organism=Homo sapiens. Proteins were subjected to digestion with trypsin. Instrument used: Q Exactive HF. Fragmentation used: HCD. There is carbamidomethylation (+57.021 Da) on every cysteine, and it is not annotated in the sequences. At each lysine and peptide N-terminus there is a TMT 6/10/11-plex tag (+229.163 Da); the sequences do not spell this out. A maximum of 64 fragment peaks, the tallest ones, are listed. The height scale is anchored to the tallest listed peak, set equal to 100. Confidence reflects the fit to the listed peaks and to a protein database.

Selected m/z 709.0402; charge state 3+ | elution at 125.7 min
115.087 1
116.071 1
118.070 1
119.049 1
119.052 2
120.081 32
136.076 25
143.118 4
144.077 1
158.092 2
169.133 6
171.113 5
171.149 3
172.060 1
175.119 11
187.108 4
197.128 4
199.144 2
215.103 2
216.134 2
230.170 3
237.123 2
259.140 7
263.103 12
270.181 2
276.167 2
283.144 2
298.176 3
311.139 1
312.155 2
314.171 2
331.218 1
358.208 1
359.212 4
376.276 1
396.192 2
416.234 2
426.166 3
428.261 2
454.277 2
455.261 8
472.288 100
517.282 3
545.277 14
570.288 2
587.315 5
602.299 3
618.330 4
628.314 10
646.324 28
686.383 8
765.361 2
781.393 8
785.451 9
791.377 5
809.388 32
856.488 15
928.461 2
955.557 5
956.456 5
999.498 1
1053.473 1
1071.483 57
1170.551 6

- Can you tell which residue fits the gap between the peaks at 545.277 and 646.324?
  A residue mass of 101.048, that of threonine (T), matches the observed gap of 101.047.

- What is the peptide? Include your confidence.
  {"EGETYFDVVAVVDPVTR": "99%"}

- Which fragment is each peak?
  {"120.081": "immonium F", "136.076": "immonium Y", "143.118": "int. VA-CO", "158.092": "y1-NH3", "169.133": "int. PV-CO", "171.113": "int. VA", "171.149": "int. VV-CO", "175.119": "y1", "187.108": "int. DV-CO", "197.128": "int. PV", "199.144": "int. VV", "215.103": "int. DV", "230.170": "tag ion", "259.140": "y2-NH3", "263.103": "int. FD", "270.181": "int. VVA", "276.167": "y2", "283.144": "int. YF-CO", "298.176": "int. PVT", "311.139": "int. YF", "312.155": "int. VDP", "314.171": "int. DVV", "331.218": "a1", "358.208": "y3-NH3", "359.212": "b1", "416.234": "b2", "426.166": "int. YFD", "454.277": "y4-H2O", "455.261": "y4-NH3", "472.288": "y4", "517.282": "a3", "545.277": "b3", "570.288": "y5-NH3", "587.315": "y5", "618.330": "a4", "628.314": "b4-H2O", "646.324": "b4", "686.383": "y6", "781.393": "a5", "785.451": "y7", "791.377": "b5-H2O", "809.388": "b5", "856.488": "y8", "928.461": "a6", "955.557": "y9", "956.456": "b6", "1053.473": "b7-H2O", "1071.483": "b7", "1170.551": "b8"}

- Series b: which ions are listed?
  b1, b2, b3, b4, b5, b6, b7 and b8.

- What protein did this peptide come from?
  UDP-glucose:glycoprotein glucosyltransferase 1 (UGGT1, Q9NYU2), residues 982 to 998.

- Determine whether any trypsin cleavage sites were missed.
  No missed cleavages.

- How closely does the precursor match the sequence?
  Error +2.2 ppm vs. calculated m/z 709.0387.